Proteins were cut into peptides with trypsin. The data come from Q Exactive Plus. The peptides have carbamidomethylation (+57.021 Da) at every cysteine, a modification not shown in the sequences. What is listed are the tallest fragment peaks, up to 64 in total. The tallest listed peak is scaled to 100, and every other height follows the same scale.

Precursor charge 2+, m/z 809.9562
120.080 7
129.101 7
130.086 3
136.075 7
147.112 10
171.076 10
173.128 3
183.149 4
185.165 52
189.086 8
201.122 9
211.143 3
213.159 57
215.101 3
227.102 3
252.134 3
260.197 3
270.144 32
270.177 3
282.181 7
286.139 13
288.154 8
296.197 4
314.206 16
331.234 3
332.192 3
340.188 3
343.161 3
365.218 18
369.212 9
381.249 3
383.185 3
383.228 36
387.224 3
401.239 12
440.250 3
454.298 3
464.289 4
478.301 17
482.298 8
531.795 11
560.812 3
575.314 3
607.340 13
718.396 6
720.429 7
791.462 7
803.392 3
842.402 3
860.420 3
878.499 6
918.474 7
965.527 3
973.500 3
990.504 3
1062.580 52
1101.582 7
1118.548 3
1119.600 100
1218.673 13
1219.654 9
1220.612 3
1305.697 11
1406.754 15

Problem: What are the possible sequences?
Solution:
#1 IVTSVGPSSAIEFALK: 99%

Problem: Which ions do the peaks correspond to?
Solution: immonium F at 120.080, y(1)-H2O at 129.101, y(1)-NH3 at 130.086, y(1) at 147.112, internal TS-H2O at 171.076, internal VT-CO at 173.128, a(2) at 185.165, internal TS at 189.086, internal VT at 201.122, b(2) at 213.159, y(2) at 260.197, internal VTS-H2O at 270.144, internal VTS at 288.154, b(3)-H2O at 296.197, b(3) at 314.206, y(3) at 331.234, internal PSSA at 343.161, b(4)-H2O at 383.228, internal VTSV at 387.224, b(4) at 401.239, y(4) at 478.301, b(5)-H2O at 482.298, y(10)++ at 531.795, y(5) at 607.340, y(6) at 720.429, y(7) at 791.462, y(8) at 878.499, y(9) at 965.527, y(10) at 1062.580, y(11)-H2O at 1101.582, y(11) at 1119.600, y(12) at 1218.673, y(13) at 1305.697, y(14) at 1406.754

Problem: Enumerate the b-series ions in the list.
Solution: b2, b3 and b4.